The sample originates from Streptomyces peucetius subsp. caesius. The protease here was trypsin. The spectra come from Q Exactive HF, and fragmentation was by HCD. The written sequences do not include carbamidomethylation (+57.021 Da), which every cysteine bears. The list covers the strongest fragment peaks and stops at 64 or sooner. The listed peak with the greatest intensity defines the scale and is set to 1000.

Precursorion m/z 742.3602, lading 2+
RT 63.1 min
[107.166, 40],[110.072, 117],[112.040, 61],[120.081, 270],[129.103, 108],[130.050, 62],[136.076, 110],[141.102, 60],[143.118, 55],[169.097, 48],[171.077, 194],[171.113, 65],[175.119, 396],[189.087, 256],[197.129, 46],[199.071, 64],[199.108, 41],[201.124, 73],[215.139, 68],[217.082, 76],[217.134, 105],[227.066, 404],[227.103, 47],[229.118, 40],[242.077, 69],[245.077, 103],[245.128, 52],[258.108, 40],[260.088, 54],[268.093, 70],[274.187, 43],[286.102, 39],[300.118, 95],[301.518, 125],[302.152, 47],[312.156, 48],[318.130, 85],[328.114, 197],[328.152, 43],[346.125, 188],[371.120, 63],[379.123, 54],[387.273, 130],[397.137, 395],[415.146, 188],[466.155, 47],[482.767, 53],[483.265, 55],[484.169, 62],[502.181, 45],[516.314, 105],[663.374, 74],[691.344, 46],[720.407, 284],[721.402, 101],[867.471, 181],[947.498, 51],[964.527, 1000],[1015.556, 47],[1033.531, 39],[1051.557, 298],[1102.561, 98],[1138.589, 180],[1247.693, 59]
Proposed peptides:
#1 (ac)-SDTSSPFGFELVR - very high
Chemical formula: C66H98N16O23; Precursor error: +4.6 ppm; Bonds covered: 12 of 12; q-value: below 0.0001; Neutral mass: 1482.706 Da
Identified fragments:
175.119,y1 +R
274.187,y2 +V
387.273,y3 +L
516.314,y4 +E
663.374,y5 +F
720.407,y6 +G
867.471,y7 +F
964.527,y8 +P
482.767,y8^2+
1051.557,y9 +S
1138.589,y10 +S
130.050,b1 +(ac)-S
245.077,b2 +D
346.125,b3 +T
947.498,y8-NH3
227.066,b2-H2O
328.114,b3-H2O
415.146,b4-H2O
502.181,b5-H2O
217.082,a2
318.130,a3
171.077,int(TS-H2O)
189.087,int(TS)
217.134,int(PF-CO)
245.128,int(PF)
302.152,int(PFG)
691.344,int(PFGFEL)
120.081,Imm-F
483.265,y8^2+ isotope